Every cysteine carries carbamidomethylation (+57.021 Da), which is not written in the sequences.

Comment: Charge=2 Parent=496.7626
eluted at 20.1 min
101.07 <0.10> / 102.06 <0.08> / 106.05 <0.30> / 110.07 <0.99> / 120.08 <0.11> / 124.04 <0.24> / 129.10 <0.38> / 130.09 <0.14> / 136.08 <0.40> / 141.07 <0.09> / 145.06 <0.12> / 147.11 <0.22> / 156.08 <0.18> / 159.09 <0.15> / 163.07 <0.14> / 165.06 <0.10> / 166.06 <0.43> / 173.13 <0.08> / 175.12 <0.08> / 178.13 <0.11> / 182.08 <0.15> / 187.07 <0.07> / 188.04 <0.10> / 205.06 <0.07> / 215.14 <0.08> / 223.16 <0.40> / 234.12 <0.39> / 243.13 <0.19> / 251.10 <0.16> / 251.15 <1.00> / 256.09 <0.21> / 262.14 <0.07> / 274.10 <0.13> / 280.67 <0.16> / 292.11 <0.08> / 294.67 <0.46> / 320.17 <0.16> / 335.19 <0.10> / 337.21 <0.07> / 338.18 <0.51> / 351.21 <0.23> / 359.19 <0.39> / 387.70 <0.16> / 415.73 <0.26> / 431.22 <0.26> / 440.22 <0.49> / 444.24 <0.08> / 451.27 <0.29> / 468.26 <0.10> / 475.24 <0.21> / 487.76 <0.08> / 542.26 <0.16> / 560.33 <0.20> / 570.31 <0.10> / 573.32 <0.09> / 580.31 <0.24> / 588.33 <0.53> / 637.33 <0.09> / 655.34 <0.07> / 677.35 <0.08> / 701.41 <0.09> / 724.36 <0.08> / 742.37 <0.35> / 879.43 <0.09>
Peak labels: y1 106.05, y2 163.07, y3 292.11, y5 542.26, y6 655.34, y7 742.37, y8 879.43, y8++ 440.22, b2 251.15, b3 338.18, b4 451.27, b5 588.33, b5++ 294.67, b6 701.41, b6++ 351.21, b7++ 415.73, b8++ 444.24, y2-H2O 145.06, y3-H2O 274.10, y6-H2O 637.33, y7-H2O 724.36, y8-H2O++ 431.22, b3-H2O 320.17, b5-H2O 570.31, a2 223.16, a5 560.33, parent-H2O++ 487.76, internal EG 187.07, internal LE-CO 215.14, internal LE 243.13, internal HSLH 475.24, imm(E) 102.06, imm(H) 110.07
Best match: LHSLHLEGS
ID confidence: 99%
Could also be: nothing close
Chemical formula: C43H69N13O14
Theoretical neutral mass: 991.5087 Da
Precursor error: +2.0 ppm
Bond coverage: 8 of 8
Measured neutral mass: 991.511 Da
Order not shown by the fragments: none

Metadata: The sample derives from Homo sapiens. Conditions of this sample: material: blood plasma. Fragmentation was carried out by HCD.